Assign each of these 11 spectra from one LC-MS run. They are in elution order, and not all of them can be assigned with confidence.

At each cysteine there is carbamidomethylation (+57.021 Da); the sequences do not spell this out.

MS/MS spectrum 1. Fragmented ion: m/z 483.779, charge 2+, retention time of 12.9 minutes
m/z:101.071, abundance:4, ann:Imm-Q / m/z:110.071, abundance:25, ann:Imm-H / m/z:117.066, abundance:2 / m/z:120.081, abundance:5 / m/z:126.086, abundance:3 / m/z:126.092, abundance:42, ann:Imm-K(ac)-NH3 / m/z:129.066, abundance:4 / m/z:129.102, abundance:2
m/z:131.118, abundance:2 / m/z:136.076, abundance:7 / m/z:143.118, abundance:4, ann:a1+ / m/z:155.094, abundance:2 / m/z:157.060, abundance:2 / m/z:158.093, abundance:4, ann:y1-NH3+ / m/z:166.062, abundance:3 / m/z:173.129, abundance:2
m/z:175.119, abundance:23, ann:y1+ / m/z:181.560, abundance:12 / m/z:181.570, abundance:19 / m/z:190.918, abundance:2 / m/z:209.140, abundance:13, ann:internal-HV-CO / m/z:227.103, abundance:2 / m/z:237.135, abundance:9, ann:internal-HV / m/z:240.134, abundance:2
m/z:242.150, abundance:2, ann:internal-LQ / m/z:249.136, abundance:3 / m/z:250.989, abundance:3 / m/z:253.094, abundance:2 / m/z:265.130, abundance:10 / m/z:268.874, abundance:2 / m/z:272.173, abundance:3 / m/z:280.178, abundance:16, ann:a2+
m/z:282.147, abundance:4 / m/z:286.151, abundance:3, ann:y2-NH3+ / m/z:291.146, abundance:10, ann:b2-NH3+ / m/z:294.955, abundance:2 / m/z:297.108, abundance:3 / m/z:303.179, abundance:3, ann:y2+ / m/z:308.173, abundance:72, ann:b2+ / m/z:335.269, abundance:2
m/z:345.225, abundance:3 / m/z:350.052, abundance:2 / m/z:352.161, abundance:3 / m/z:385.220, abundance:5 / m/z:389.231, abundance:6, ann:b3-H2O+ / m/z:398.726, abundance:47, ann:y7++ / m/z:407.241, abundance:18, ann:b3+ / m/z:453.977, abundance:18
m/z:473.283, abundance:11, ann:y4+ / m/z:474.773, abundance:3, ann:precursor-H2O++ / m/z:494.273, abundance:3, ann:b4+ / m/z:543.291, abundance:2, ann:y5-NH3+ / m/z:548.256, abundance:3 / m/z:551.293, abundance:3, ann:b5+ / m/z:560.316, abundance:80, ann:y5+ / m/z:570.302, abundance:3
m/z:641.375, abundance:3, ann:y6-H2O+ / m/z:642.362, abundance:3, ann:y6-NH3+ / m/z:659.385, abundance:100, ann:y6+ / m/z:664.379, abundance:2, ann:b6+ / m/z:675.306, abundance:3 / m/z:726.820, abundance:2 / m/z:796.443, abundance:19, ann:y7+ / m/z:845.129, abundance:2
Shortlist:
1. K(+42.01)HVSGLQR 99%
Order taken from the database: none

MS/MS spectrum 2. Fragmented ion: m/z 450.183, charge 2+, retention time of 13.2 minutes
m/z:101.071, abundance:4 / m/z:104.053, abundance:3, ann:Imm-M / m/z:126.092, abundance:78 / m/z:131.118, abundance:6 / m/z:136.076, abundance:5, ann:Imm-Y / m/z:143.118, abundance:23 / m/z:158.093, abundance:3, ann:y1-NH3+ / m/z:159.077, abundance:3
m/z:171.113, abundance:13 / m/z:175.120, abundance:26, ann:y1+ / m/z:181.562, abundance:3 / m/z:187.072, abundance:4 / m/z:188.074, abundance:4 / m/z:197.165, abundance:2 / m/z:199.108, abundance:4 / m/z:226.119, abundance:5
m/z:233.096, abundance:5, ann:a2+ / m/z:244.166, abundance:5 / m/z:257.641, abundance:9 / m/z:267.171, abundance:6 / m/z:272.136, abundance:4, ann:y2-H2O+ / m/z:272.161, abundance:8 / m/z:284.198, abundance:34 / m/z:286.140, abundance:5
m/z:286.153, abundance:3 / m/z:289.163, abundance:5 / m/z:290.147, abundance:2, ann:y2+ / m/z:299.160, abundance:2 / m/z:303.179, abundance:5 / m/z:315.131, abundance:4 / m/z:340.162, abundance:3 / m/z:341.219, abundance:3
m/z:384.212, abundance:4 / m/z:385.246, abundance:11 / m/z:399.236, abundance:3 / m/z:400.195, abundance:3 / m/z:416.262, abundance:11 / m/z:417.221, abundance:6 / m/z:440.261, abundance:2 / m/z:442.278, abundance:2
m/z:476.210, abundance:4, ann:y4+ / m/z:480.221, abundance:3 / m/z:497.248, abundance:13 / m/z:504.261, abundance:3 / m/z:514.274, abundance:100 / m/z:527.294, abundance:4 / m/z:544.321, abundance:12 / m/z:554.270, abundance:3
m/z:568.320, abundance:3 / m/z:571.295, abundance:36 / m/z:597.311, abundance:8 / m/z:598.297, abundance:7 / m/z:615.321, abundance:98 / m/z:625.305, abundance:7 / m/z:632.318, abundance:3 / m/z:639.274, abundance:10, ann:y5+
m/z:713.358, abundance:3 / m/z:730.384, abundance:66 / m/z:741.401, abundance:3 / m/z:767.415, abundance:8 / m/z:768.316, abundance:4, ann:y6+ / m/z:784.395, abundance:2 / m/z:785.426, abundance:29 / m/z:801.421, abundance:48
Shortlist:
1. MEYGEDR 90%
Order taken from the database: G4-E5
Probably mixed in: VADAQIQR [z=2] - b2+ = 171.11, b3+ = 286.14, y2+ = 303.18, y3+ = 416.26, y4+ = 544.32, y6+ = 730.38, y7+ = 801.42

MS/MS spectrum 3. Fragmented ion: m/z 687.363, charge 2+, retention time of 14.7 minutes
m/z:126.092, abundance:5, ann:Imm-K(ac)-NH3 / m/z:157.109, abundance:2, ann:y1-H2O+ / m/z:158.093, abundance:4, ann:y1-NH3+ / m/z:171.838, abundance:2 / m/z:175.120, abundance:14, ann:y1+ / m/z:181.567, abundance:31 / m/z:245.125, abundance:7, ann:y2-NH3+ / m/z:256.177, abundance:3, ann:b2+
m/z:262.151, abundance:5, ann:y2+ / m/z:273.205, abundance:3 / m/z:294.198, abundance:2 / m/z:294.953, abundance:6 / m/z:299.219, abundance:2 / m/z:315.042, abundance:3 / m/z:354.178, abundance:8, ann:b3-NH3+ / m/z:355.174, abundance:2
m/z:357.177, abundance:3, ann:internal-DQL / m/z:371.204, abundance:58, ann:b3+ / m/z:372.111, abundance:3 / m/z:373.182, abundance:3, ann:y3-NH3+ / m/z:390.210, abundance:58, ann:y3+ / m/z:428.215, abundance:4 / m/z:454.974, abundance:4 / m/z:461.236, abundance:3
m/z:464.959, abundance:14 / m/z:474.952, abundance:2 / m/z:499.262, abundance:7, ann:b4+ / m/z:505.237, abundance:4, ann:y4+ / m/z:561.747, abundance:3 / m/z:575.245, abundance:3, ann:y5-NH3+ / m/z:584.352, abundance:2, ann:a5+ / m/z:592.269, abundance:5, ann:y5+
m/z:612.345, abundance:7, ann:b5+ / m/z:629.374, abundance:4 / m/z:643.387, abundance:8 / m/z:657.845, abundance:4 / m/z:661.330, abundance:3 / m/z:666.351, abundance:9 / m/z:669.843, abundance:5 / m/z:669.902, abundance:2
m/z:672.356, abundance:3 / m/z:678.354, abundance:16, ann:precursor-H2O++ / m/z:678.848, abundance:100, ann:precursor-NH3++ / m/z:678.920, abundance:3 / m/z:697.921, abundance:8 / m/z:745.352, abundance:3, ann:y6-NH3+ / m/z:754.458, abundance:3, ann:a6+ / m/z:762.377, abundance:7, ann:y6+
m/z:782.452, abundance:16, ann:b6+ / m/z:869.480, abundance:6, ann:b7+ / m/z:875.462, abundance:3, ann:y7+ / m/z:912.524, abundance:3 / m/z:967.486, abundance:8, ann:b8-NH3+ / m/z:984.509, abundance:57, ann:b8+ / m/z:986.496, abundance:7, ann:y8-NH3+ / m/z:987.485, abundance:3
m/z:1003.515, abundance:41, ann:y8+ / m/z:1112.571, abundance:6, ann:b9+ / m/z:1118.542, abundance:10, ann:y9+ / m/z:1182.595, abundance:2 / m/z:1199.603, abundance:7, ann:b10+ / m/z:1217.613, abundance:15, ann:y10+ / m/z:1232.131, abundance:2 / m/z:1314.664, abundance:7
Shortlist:
1. RVDQLK(+42.01)SDQSR 99%
Order taken from the database: none

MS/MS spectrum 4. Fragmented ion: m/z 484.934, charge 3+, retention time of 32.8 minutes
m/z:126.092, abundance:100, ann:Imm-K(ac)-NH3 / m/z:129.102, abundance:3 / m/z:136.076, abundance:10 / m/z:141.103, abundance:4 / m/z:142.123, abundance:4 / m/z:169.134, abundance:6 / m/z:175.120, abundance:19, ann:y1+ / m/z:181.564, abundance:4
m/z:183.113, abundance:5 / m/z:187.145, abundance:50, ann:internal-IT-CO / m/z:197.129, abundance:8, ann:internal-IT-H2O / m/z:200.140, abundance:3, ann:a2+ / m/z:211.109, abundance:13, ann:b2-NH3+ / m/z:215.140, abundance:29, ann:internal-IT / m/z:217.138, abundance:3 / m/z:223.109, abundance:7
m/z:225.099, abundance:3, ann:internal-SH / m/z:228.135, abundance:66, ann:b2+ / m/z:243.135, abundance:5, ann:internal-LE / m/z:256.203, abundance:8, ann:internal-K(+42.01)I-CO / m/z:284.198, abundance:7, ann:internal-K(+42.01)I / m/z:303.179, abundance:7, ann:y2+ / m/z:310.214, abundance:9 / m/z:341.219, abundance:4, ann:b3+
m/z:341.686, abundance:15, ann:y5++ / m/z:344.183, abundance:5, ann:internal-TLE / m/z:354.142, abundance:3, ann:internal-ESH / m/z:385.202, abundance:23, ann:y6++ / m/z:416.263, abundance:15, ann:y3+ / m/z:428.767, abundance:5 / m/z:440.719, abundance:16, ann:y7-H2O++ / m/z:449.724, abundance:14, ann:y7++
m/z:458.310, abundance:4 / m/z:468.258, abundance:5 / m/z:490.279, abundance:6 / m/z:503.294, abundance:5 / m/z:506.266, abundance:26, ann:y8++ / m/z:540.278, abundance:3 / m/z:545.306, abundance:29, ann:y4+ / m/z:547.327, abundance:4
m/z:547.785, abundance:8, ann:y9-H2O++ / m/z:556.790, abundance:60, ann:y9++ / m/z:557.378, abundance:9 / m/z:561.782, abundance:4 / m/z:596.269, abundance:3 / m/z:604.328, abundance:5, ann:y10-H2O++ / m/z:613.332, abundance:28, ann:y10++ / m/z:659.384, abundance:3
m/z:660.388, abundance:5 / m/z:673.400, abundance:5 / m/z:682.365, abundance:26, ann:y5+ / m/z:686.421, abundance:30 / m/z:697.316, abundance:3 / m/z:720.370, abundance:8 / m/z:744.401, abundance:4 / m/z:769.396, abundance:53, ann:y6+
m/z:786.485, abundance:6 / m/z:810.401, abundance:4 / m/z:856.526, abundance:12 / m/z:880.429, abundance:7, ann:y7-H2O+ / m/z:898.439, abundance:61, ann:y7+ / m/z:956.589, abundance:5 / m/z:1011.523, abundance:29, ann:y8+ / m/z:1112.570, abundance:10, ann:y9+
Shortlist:
1. GK(+42.01)ITLESHEIQR 99%
Order taken from the database: G1-K2

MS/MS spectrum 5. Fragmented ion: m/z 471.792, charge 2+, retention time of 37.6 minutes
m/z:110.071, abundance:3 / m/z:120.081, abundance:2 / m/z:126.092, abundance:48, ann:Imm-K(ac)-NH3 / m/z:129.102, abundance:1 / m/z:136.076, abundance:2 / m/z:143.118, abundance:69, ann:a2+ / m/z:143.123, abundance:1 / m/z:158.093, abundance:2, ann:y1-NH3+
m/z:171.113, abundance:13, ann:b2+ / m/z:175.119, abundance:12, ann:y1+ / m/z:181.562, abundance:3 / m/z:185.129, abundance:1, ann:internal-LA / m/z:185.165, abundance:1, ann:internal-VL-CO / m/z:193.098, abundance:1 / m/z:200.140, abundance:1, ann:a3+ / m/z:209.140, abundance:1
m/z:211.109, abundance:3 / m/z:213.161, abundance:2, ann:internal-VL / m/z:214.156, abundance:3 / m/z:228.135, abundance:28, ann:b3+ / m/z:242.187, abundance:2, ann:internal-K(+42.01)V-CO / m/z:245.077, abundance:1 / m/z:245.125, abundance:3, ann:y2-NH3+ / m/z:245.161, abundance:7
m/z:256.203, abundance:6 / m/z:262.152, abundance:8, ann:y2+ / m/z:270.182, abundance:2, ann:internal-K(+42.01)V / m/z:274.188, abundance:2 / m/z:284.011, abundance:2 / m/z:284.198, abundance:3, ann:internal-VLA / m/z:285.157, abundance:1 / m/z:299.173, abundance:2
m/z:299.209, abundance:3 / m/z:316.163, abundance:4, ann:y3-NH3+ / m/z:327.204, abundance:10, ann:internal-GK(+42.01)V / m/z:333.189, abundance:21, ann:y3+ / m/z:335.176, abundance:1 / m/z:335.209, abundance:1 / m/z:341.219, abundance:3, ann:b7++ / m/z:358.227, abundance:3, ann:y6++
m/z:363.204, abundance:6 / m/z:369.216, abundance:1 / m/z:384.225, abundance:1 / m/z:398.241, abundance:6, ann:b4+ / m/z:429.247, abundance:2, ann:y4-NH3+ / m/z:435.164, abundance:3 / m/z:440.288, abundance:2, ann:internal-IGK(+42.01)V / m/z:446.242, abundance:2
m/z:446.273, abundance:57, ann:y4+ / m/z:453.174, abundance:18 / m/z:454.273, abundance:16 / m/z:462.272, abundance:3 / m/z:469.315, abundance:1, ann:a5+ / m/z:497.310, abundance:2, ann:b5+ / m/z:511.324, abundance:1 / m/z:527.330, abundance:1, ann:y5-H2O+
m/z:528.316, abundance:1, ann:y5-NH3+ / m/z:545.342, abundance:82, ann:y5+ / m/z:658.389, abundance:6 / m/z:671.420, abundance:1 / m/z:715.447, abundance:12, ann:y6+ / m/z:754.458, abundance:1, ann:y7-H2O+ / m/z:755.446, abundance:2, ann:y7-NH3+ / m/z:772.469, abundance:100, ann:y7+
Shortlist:
1. GIGK(+42.01)VLASR 99%
Order taken from the database: G1-I2

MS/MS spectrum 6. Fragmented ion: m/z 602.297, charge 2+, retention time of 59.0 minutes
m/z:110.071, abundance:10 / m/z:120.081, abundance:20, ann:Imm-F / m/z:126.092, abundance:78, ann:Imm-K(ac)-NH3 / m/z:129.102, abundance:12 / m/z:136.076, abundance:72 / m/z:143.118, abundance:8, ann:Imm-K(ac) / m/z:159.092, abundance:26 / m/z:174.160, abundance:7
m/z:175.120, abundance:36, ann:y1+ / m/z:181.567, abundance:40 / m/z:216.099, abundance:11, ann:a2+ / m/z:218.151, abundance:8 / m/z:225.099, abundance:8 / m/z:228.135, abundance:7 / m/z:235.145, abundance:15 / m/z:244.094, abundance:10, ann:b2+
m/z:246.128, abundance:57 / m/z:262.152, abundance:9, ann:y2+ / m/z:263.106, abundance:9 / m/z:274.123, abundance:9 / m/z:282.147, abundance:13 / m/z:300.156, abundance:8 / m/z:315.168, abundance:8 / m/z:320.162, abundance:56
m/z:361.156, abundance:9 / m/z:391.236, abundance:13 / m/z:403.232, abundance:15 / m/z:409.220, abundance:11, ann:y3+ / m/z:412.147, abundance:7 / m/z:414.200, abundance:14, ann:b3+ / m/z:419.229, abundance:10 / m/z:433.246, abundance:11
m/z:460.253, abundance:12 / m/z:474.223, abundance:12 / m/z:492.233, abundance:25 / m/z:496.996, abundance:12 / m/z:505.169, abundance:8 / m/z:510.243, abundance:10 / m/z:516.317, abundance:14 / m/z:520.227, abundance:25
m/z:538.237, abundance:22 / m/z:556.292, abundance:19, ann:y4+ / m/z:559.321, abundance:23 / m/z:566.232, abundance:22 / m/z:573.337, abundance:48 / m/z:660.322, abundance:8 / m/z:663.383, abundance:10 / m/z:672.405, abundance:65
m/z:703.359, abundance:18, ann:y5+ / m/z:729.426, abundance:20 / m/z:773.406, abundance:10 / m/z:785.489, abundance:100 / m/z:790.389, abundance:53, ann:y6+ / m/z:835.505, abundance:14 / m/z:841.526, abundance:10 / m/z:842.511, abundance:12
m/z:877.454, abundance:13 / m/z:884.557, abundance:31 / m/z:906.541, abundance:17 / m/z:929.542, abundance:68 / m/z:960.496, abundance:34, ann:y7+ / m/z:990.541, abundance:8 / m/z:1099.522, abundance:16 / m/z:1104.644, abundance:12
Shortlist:
1. NEK(+42.01)SFFFSR 99%
Order taken from the database: N1-E2

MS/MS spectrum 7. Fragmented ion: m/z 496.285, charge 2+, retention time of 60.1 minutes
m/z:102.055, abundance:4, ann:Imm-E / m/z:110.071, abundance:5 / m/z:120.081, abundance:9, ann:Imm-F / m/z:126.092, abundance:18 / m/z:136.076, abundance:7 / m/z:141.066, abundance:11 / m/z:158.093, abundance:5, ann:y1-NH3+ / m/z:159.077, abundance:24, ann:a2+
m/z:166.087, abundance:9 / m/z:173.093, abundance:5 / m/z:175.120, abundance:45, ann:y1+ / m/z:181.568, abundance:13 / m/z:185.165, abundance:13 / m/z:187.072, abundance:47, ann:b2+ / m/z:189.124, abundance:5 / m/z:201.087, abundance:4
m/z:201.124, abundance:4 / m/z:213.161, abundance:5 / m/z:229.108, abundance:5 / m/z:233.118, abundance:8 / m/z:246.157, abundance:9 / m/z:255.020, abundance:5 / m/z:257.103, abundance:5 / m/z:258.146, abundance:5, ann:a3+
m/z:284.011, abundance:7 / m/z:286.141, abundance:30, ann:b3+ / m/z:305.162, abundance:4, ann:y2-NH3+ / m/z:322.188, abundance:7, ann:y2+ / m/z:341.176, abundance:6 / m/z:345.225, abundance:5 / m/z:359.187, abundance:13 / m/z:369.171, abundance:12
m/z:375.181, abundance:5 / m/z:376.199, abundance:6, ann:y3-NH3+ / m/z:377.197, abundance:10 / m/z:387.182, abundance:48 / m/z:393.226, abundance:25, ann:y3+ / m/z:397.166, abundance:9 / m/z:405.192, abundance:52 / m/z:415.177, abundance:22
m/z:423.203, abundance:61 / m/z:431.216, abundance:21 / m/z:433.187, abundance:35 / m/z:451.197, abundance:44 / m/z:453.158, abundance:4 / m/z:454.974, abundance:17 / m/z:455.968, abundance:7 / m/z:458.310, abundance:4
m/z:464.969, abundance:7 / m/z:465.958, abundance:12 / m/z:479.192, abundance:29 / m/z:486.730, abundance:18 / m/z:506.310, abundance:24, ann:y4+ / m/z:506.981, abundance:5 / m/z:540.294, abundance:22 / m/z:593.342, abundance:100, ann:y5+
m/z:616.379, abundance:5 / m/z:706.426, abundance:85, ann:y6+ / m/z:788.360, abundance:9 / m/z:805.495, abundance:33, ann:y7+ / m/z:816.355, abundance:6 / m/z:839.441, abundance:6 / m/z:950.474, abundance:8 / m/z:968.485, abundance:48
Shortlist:
1. GEVLSLAFR 99%
Order taken from the database: G1-E2

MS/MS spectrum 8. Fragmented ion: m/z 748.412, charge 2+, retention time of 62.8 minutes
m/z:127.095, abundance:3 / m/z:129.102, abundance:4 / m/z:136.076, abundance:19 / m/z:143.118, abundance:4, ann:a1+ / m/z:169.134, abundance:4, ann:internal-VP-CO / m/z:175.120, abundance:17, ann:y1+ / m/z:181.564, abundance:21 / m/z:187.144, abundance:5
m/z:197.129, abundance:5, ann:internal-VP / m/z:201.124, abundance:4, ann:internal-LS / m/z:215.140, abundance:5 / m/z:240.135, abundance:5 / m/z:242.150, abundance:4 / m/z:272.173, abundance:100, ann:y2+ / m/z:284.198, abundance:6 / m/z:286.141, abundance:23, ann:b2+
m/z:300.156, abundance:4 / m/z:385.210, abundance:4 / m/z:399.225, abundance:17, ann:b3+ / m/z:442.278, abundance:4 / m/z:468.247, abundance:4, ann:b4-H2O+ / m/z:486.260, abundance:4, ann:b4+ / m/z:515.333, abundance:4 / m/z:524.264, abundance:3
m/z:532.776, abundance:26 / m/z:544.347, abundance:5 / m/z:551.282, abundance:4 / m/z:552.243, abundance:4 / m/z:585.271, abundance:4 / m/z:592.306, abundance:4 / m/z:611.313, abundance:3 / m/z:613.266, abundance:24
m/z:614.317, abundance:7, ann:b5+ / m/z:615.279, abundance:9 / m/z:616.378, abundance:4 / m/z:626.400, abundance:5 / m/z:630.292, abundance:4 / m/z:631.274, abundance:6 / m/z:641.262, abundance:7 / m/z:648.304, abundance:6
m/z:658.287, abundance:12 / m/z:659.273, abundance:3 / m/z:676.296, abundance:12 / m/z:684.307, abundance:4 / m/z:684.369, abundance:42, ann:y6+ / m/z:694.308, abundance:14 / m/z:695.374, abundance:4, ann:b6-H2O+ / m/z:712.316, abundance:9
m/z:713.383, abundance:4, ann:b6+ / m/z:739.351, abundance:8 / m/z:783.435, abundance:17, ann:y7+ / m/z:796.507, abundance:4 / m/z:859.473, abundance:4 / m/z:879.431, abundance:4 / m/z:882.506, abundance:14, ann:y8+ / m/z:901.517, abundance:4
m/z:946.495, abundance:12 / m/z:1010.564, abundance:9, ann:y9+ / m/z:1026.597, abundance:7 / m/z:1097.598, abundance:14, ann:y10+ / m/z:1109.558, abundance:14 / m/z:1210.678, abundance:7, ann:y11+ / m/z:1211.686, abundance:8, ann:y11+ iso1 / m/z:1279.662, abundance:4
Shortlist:
1. K(+42.01)DLSQVVPSLDPR 99%
Order taken from the database: K1-D2, P8-D11

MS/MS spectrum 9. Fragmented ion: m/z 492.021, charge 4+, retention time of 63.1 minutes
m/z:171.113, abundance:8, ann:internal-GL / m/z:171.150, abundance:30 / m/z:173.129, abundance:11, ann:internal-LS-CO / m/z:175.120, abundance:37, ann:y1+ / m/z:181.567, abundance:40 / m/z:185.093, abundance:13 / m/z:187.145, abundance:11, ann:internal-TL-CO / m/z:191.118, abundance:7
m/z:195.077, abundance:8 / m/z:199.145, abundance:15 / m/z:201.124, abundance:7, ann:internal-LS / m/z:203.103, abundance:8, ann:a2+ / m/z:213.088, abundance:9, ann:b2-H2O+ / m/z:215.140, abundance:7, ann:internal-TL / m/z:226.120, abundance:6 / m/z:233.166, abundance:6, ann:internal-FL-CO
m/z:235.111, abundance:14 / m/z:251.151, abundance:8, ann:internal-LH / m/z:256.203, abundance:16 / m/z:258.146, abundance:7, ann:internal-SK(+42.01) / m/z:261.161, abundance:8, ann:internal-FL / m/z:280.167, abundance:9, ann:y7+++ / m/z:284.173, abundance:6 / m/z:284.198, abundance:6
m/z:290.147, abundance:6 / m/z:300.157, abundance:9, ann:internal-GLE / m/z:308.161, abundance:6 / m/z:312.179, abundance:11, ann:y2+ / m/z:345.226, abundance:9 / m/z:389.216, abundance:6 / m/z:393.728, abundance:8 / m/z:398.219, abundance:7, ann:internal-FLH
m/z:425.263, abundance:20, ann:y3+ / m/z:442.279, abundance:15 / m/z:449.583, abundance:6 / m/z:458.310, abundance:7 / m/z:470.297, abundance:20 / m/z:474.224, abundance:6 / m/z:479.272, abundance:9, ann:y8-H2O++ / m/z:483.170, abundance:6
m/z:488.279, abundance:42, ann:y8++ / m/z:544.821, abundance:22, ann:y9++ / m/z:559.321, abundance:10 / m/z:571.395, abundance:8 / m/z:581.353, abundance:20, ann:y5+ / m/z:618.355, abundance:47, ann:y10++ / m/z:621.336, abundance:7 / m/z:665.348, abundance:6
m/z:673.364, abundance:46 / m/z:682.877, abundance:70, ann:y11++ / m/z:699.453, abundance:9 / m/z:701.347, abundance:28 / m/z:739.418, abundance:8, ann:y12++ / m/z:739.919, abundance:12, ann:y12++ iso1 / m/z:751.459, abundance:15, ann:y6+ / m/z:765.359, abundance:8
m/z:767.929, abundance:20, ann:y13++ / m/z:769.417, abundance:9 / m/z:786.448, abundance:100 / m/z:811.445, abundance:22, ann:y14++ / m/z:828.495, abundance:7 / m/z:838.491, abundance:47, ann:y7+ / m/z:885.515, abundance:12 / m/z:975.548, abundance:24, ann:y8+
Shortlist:
1. ETLSGLEFLHSK(+42.01)GVLHR 99%
Order taken from the database: E1-L3, G13-V14

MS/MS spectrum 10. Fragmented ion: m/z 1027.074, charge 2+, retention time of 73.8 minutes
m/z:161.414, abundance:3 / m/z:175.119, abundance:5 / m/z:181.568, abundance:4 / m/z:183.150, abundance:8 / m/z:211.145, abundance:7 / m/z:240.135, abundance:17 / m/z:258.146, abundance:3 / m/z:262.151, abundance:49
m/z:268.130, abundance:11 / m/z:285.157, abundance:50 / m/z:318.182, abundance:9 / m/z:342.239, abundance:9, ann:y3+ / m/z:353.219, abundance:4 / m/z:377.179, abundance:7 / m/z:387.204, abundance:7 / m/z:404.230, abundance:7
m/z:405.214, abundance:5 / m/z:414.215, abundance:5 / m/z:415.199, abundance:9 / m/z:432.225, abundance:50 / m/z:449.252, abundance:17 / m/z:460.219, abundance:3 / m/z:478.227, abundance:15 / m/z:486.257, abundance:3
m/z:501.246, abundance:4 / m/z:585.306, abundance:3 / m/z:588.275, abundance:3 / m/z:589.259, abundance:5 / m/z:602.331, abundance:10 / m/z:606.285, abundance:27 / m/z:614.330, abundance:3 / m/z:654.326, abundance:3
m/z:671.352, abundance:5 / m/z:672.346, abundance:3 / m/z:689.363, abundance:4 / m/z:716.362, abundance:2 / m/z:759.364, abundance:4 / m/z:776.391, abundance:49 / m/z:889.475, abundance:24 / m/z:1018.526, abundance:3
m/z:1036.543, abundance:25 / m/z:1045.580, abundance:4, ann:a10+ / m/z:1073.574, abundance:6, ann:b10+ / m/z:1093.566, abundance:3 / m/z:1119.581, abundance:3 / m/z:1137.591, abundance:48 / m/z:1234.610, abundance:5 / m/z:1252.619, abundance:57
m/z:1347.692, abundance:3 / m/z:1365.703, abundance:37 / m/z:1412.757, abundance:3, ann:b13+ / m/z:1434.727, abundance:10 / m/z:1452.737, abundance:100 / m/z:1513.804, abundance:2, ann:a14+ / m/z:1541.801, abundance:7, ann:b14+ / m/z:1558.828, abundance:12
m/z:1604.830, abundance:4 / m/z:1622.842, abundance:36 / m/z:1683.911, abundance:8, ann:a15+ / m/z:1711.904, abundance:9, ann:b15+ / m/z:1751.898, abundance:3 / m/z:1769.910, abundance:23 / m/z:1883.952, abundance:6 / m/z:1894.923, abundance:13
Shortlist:
1. SRPTVIYANAPIEEK(+42.01)PLI 60%
2. something unlisted 40%

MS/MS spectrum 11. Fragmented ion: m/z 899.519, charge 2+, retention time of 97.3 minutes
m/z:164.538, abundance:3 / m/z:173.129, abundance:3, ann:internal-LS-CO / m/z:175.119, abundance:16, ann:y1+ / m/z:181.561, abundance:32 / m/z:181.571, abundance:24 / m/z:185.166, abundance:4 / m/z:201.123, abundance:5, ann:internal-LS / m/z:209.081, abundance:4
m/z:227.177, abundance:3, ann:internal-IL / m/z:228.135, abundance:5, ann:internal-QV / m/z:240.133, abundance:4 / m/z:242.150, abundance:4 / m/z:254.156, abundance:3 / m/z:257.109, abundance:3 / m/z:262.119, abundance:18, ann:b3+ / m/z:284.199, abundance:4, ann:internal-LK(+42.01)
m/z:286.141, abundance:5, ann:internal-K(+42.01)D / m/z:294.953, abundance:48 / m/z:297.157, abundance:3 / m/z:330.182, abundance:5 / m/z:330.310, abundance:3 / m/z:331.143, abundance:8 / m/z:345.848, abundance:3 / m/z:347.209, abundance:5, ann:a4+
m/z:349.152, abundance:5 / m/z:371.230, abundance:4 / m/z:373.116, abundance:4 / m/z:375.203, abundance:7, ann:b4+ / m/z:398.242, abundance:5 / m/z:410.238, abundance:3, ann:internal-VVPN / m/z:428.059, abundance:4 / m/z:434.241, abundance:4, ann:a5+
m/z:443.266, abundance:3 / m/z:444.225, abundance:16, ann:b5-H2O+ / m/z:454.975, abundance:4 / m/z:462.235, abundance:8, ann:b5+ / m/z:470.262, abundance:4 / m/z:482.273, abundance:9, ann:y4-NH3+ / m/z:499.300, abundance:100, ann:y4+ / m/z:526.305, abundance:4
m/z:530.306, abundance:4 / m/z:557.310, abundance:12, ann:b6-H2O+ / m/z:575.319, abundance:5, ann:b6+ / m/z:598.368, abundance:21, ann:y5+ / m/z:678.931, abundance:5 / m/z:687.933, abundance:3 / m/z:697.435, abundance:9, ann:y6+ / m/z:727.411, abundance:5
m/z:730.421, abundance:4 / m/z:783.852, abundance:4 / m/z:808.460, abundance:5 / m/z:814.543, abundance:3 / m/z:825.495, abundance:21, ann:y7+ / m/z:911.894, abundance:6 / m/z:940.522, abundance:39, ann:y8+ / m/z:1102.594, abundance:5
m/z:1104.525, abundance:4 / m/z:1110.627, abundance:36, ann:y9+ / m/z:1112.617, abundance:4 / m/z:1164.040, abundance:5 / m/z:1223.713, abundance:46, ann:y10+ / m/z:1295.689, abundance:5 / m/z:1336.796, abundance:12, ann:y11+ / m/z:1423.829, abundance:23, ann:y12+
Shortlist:
1. GGFLSILK(+42.01)DQVVPNLR 99%
Order taken from the database: G1-F3, P13-L15

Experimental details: Origin (species): Saccharomyces cerevisiae. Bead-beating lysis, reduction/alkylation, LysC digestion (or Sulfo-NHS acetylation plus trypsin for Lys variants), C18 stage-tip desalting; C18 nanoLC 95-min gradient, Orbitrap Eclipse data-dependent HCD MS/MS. Conditions of this sample: material: cells; medium: medium lacking leucine and uracil. Protease for the digest: trypsin. The peptide ions were fragmented by HCD; the mass spectrometer was Orbitrap Eclipse.